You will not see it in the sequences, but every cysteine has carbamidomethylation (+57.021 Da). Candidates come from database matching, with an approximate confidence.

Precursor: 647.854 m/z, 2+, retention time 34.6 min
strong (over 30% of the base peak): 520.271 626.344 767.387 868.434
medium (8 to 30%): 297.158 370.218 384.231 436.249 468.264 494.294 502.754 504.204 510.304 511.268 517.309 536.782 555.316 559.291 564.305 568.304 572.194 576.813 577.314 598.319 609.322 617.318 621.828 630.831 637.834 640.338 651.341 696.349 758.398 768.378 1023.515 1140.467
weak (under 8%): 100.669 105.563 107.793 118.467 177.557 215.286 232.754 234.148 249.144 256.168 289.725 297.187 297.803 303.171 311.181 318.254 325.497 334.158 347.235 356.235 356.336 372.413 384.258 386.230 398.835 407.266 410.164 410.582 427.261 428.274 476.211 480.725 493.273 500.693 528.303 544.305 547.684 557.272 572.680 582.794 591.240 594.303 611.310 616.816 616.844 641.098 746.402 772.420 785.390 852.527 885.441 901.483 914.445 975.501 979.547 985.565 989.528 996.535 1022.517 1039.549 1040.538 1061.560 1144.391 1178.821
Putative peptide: AALK[Carbamyl]TASDFISK - 90%
Modifications: carbamylation on K4
Explained intensity: 42%
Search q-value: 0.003
Source protein: Gelsolin (GSN, Q3SX14)
Order taken from the database: S11-K12
Marked peaks: {"234.148": "y2", "347.235": "y3", "494.294": "y4", "609.322": "y5", "696.349": "y6", "767.387": "y7", "868.434": "y8", "1039.549": "y9", "520.271": "y9²⁺", "576.813": "y10²⁺", "256.168": "b3", "427.261": "b4", "528.303": "b5", "1061.560": "b10", "1022.517": "y9-NH3", "511.268": "y9-H2O²⁺", "568.304": "y10-NH3²⁺", "510.304": "b5-H2O", "577.314": "y10²⁺ isotope"}

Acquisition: Digested with trypsin. Acquisition instrument: maXis.